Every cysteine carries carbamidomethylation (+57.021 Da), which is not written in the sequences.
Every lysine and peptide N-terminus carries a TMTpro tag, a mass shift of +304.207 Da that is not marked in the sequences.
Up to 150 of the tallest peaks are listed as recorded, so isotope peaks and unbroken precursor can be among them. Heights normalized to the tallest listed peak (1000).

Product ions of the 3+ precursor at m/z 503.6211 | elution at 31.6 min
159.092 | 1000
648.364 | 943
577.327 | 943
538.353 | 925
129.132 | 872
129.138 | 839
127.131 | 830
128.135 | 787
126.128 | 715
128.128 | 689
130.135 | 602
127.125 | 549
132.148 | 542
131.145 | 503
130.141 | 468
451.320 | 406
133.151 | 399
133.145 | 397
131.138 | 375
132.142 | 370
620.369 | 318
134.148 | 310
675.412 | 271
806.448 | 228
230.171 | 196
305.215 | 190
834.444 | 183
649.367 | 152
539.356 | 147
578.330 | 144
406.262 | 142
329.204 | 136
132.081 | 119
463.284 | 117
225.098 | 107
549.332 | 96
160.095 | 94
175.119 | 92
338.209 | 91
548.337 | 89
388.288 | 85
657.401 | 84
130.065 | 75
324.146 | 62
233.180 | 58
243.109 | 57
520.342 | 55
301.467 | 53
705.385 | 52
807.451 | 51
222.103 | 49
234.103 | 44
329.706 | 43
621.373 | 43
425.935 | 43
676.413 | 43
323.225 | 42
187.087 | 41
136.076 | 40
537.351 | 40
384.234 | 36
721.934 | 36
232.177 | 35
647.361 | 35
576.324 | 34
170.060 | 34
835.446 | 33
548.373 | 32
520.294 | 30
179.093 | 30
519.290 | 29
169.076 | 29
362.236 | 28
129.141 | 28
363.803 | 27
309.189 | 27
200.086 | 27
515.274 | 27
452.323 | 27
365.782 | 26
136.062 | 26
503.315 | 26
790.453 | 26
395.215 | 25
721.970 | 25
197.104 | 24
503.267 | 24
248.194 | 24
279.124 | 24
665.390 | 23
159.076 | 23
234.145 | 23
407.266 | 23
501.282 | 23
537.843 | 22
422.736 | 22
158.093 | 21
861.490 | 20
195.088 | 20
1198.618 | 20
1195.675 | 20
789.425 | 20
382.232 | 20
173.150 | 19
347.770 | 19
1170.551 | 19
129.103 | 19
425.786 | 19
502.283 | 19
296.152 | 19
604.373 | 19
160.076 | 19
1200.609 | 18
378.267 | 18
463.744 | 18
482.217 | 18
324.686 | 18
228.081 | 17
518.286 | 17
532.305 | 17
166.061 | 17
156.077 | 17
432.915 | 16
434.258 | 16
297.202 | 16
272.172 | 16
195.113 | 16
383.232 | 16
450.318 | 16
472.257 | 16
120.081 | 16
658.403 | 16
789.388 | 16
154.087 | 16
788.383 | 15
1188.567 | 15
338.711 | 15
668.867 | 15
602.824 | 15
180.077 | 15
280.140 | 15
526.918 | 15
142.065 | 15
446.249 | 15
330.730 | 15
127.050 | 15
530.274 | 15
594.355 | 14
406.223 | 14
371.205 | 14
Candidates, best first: {"TGNAWHSK": "firm, 99%"}
Modifications: only the fixed ones
Theoretical neutral mass: 1507.8393 Da
Backbone bonds with an ion: 7 of 7
Species: Mus musculus
Assignments:
imm. W	159.09
b4	648.36
b3	577.33
y2	538.35
reporter ion	129.13
reporter ion	129.14
reporter ion	127.13
reporter ion	128.14
reporter ion	126.13
reporter ion	128.13
reporter ion	130.14
reporter ion	127.13
reporter ion	132.15
reporter ion	131.15
reporter ion	130.14
y1	451.32
reporter ion	133.15
reporter ion	133.15
reporter ion	131.14
reporter ion	132.14
a4	620.37
reporter ion	134.15
y3	675.41
a5	806.45
cleaved tag	305.22
b5	834.44
b4+i	649.37
y2+i	539.36
b3+i	578.33
b1	406.26
y3-H2O²⁺	329.20
b2	463.28
HS internal	225.10
a3	549.33
imm. W+i	160.10
y3²⁺	338.21
y3-H2O	657.40
WH internal	324.15
GNA internal	243.11
y2-H2O	520.34
a5+i	807.45
y3-H2O²⁺+i	329.71
a4+i	621.37
y3+i	676.41
b5+i	835.45
reporter ion	129.14
y6-NH3²⁺	515.27
y1+i	452.32
HS-CO internal	197.10
b1+i	407.27
y4-NH3²⁺	422.74
y4	861.49
WH-CO internal	296.15
a1	378.27
AWHS internal	482.22
y3-H2O+i	658.40
y3²⁺+i	338.71

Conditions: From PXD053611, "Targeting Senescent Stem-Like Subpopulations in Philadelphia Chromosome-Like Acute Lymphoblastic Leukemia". Material from Mus musculus was analysed. Cells were lysed, digested, desalted and labelled with TMT16, then pooled. The pool was separated by high-pH HPLC into 40 fractions concatenated to 20. Phosphopeptides were enriched with TiO2 and analysed on a Q Exactive HF. Conditions of this sample: run type: fraction series; material: leukemia cells from xenograft; health: CRLF2-rearranged Ph-like B-cell acute lymphoblastic leukemia; treatment: ruxolitinib in vivo; extract: TiO2 phosphopeptide enrichment; mixed channels: ruxolitinib 0, 3, 7, 28, 56 days in two xenograft models; fraction: 13. The digesting enzyme was trypsin. Fragmentation: HCD; instrument: Q Exactive HF.